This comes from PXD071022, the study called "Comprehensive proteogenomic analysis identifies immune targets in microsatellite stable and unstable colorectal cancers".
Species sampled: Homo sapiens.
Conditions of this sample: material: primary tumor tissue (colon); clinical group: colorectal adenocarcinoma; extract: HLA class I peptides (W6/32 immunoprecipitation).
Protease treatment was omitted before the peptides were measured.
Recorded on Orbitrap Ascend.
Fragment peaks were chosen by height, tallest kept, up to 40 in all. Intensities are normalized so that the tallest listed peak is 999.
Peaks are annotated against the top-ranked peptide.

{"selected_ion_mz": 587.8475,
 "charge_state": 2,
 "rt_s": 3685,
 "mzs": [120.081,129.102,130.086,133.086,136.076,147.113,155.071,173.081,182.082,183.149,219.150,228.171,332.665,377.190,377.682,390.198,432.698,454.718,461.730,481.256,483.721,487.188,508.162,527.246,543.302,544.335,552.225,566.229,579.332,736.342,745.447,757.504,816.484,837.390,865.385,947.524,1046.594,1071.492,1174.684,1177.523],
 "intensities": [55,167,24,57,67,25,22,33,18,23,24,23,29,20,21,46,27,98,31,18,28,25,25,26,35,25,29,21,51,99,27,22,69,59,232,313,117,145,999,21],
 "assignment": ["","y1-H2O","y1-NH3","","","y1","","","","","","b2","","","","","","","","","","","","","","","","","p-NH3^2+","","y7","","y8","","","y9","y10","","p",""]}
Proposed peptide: KVMAGSLLLDK [0.99]
Modifications: none
Chemical formula: C52H95N13O15S
Intensity explained: 57%
Cleavages seen: 5 of 10
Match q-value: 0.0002
Source protein: Cytoplasmic FMR1-interacting protein 1 (CYFIP1, Q7L576)
Location: 715-725
Taxon: Homo sapiens